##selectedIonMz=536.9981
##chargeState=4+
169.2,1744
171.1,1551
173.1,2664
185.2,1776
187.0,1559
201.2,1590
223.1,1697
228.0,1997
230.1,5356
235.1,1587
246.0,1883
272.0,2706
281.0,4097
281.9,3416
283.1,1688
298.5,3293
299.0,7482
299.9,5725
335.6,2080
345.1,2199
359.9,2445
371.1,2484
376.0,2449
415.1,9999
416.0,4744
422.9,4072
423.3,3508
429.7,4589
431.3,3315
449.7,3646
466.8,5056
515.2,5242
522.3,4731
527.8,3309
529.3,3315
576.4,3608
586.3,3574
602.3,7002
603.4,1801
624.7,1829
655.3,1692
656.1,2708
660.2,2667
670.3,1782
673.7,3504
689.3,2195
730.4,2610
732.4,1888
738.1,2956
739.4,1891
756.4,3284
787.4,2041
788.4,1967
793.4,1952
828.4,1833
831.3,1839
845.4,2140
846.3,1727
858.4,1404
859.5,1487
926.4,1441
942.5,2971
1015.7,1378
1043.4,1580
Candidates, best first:
  (+57.02)-RHIC(+57.02)FSGQC(+57.02)PDQADLQR (low)
  RH(+57.02)IC(+57.02)FSGQC(+57.02)PDQADLQR (very low)
The fragments leave the site open.
Observed mass: 2143.963 Da
Ions assigned under the best match: y5 at 602.3 | b8²⁺ at 522.3 | b6²⁺ at 429.7 | y7²⁺ at 423.3 | y8 at 942.5 | y6 at 730.4 | y7 at 845.4 | y7-NH3 at 828.4 | y5 M+1 at 603.4 | b8 at 1043.4 | b6 at 858.4

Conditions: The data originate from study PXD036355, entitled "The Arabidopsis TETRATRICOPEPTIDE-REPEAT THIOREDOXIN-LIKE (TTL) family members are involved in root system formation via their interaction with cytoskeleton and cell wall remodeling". organism=Arabidopsis thaliana. The sample: material: seedlings (2-week-old); extract: anti-GFP immunoprecipitate. Peptides were produced with trypsin as the protease. Measurements were performed with Orbitrap Fusion as the instrument. Fragment m/z values are accurate only to about 0.5.